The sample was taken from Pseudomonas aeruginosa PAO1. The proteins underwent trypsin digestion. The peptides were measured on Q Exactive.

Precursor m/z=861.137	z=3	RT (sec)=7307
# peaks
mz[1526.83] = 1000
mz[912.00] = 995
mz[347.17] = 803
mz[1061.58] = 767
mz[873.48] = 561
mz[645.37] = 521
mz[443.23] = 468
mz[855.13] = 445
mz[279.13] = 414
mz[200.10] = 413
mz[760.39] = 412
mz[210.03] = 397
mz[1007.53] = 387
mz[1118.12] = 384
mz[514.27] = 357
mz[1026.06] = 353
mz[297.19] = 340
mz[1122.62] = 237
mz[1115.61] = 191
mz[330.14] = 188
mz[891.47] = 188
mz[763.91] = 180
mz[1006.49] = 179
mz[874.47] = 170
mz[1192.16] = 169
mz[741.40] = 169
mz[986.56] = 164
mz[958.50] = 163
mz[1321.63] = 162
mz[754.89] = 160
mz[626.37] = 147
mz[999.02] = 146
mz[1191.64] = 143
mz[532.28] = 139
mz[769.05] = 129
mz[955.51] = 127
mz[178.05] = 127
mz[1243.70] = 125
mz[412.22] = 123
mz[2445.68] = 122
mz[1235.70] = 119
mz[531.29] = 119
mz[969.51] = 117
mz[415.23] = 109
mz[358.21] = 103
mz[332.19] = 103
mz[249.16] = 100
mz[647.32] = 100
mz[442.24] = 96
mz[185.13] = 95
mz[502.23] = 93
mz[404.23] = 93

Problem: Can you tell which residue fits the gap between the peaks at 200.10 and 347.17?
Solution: Peak-to-peak difference 147.07; matches phenylalanine (F), residue mass 147.07.

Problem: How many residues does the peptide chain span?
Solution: It has 24 residues.

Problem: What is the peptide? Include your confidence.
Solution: QAFLALDPAKPADKEILDLQAASR (secure)

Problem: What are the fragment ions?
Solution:
- 185.13: internal-LA
- 200.10: b2
- 297.19: internal-PAK
- 330.14: b3-NH3
- 347.17: b3
- 404.23: y4
- 412.22: internal-DPAK
- 442.24: b4-H2O
- 443.23: b4-NH3
- 514.27: b5-NH3
- 531.29: b5
- 532.28: y5
- 626.37: b6-H2O
- 645.37: y6
- 741.40: b7-H2O
- 760.39: y7
- 763.91: y14^2
- 855.13: prec-H2O^3
- 873.48: y8
- 912.00: y17^2
- 969.51: y18^2
- 986.56: y9
- 1026.06: y19^2
- 1061.58: y20^2
- 1115.61: y10
- 1118.12: y21^2
- 1243.70: y11
- 1526.83: y14

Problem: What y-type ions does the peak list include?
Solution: y4, y5, y6, y7, y8, y9, y10, y11, y14, y17, y18, y19, y20 and y21.

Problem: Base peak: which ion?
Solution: That peak, m/z 1526.83, is y14: the last 14 residues (PADKEILDLQAASR), charge 1+.